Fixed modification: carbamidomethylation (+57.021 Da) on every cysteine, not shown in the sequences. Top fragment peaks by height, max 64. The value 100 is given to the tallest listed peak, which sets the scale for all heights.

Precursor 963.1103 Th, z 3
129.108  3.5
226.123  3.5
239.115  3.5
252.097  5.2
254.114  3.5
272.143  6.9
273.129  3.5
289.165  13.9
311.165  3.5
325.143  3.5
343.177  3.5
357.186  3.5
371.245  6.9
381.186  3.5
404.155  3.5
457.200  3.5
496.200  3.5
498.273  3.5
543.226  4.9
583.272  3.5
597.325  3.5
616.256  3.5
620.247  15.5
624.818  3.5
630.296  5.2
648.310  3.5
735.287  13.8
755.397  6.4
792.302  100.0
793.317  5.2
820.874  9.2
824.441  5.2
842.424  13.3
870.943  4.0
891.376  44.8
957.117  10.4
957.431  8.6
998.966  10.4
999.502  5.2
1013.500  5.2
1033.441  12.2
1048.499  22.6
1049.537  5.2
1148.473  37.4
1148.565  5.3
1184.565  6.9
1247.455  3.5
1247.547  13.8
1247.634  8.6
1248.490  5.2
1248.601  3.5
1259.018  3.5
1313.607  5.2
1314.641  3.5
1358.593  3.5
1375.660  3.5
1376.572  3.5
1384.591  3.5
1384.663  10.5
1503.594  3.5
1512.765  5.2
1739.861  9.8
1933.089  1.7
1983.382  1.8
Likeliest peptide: KIEPEASSPSASEAQQVDAAVGDTDDNR
Match confidence: probable
Mods: none
Calculated mass: 2886.3115 Da
Precursor mass error: -0.8 ppm
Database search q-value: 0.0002
Order taken from the database: K1-E5, A6-S7, P9-S12, D23-D26, N27-R28
Annotation:
289.17: y2
457.20: internal EAQQ
597.33: b5
648.31: b13-H2O++
735.29: y6
755.40: b7
792.30: y7
842.42: b8
891.38: y8
957.12: prec-H2O+++
957.43: prec-NH3+++
998.97: b20++
1033.44: y10
1048.50: b21++
1148.47: y11
1184.57: b12
1247.55: y12
1313.61: b13
1358.59: y13-NH3
1384.66: b14
1739.86: b17

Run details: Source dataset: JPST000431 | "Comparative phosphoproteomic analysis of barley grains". Recorded for this sample: organism: Hordeum vulgare; material: seed embryo; extract: phosphopeptide enrichment (HAMMOC). The digest was prepared with trypsin. What were the spectra measured on? TripleTOF 5600.